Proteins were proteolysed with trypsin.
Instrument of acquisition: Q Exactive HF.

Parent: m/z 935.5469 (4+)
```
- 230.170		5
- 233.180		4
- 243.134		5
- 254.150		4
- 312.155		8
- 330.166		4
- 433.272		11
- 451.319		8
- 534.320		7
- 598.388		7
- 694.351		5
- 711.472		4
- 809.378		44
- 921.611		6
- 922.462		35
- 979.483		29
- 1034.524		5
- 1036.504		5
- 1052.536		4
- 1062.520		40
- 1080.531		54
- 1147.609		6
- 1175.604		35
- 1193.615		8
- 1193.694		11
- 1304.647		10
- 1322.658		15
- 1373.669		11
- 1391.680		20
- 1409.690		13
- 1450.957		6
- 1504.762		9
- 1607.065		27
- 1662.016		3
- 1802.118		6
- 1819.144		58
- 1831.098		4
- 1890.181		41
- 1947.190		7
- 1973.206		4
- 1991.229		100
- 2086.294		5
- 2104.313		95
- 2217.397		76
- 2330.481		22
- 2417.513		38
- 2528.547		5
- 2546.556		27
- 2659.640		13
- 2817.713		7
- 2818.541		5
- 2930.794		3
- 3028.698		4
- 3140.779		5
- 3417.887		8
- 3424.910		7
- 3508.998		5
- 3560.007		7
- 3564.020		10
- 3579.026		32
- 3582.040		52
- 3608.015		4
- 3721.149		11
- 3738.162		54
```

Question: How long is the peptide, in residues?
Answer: The peptide is 25 residues long.

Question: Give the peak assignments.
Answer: 243.13 is internal-LE, 312.16 is internal-LES-H2O, 330.17 is internal-LES, 433.27 is b1, 451.32 is y1, 534.32 is b2, 598.39 is y2, 694.35 is b3, 711.47 is y3, 809.38 is b4, 921.61 is y5, 922.46 is b5, 979.48 is b6, 1052.54 is a7, 1062.52 is b7-H2O, 1080.53 is b7, 1175.60 is b8-H2O, 1193.62 is b8, 1304.65 is b9-H2O, 1322.66 is b9, 1391.68 is b10-H2O, 1409.69 is b10, 1450.96 is y7, 1504.76 is b11-H2O, 1607.07 is y8, 1802.12 is y10-NH3, 1819.14 is y10, 1890.18 is y11, 1973.21 is y12-H2O, 1991.23 is y12, 2086.29 is y13-H2O, 2104.31 is y13, 2217.40 is y14, 2330.48 is y15, 2417.51 is y16, 2528.55 is y17-H2O, 2546.56 is y17, 2659.64 is y18, 2817.71 is y20, 2818.54 is b20, 2930.79 is y21, 3028.70 is b22

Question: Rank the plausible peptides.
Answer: (+304.21)-QTC(+57.02)DLGTLESLLLTAPDRPK(+304.21)PLLFK(+304.21) [very high]

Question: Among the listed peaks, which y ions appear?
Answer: y1, y2, y3, y5, y7, y8, y10, y11, y12, y13, y14, y15, y16, y17, y18, y20 and y21.

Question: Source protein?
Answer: UDP-glucose:glycoprotein glucosyltransferase 1 (Uggt1, Q9JLA3), residues 157 to 181; it is shared, with other genes numbering 1.

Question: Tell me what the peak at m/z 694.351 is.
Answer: m/z: 694.351 | Ion: b3 | Description: the first 3 residues (QTC), charge 1+

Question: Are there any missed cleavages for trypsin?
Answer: No, none.